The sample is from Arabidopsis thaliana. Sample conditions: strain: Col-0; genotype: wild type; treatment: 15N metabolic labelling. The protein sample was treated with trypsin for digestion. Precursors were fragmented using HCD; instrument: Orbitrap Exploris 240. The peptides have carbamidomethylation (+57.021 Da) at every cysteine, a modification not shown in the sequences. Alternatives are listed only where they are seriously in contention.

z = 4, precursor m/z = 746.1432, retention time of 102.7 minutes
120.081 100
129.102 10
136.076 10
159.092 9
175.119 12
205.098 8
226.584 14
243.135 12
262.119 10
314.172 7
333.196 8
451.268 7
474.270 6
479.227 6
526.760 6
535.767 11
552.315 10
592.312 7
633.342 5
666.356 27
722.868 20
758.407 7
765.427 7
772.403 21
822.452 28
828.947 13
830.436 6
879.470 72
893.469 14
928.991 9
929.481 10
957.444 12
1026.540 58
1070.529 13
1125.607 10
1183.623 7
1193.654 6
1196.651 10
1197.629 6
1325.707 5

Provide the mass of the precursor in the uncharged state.
In daltons, 2980.544, from (m/z − 1.00728) × 4.

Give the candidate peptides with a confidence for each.
DKHFDAGSVLLGFGVLEAVFGGVNTYLR
Confidence: 99%
Other contenders: none found

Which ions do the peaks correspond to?
immonium F 120.081
immonium Y 136.076
y(1) 175.119
int. GF 205.098
int. LE 243.135
int. GFG 262.119
int. LEA 314.172
y(3) 451.268
b(9)(2+) 479.227
b(10)-H2O(2+) 526.760
b(10)(2+) 535.767
y(4) 552.315
b(11)(2+) 592.312
y(5) 666.356
b(14)(2+) 722.868
y(6) 765.427
b(15)(2+) 772.403
y(7) 822.452
b(16)(2+) 828.947
y(8) 879.470
b(17)(2+) 893.469
b(18)(2+) 928.991
b(9) 957.444
y(9) 1026.540
b(10) 1070.529
y(10) 1125.607
b(11) 1183.623
y(11) 1196.651

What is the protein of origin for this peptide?
AT3g61870/F21F14_40 (F21F14.40, Q9M277), residues 172 to 199; it is shared, with other genes numbering 2.

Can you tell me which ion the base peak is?
The identity of the m/z 120.081 peak is immonium F: the immonium ion of phenylalanine.

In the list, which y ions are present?
y1, y3, y4, y5, y6, y7, y8, y9, y10 and y11.